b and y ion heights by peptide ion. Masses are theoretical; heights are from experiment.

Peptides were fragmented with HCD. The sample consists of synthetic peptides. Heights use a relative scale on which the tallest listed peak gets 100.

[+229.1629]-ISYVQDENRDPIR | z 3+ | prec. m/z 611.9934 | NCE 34
175.119|19 <y1>
343.254|5 <b1>
385.256|69 <y3>
385.717|8 <y6^2>
430.286|4 <b2>
450.238|13 <y7^2>
500.283|2 <y4>
593.350|13 <b3>
667.849|5 <b9^2>
692.418|9 <b4>
725.362|100 <b10^2>
746.363|6 <y12^2>
773.889|4 <b11^2>
820.477|3 <b5>
830.431|11 <b12^2>
935.504|12 <b6>
1064.546|3 <b7>

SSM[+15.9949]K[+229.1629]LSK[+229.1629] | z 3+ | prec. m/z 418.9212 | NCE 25
175.071|9 <b2>
288.700|2 <y3^2>
322.107|4 <b3>
340.186|51 <b4^2>
376.276|29 <y1>
396.728|8 <b5^2>
440.244|3 <b6^2>
463.308|100 <y2>
467.328|41 <y4^2>
540.846|17 <y5^2>
576.392|33 <y3>
584.362|1 <y6^2>
679.365|7 <b4>

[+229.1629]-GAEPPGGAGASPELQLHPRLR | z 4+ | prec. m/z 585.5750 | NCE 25
175.119|7 <y1>
287.192|2 <b1>
288.203|2 <y2>
358.229|14 <b2>
396.254|1 <y6^2>
420.251|10 <y10^3>
449.261|3 <y11^3>
460.283|4 <y7^2>
487.271|100 <b3>
516.825|12 <y8^2>
541.357|5 <y4>
581.346|9 <y9^2>
584.324|26 <b4>
585.992|13 <y17^3>